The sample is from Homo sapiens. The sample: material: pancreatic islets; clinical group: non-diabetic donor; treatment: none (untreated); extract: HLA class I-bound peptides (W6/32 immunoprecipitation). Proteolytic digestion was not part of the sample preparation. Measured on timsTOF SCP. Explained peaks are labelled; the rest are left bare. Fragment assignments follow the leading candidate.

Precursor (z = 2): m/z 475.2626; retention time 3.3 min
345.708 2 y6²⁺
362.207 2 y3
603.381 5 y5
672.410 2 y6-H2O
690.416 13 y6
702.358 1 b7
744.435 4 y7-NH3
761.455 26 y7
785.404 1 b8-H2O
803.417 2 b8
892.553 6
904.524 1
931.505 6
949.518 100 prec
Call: GMASKINTK, 0.99
Source protein: General transcription factor II-I (GTF2I, P78347)
Position in protein: 656-664
Protein's organism: Homo sapiens
Precursor neutral mass: 948.511 Da
Order taken from the database: G1-M2, K5-I6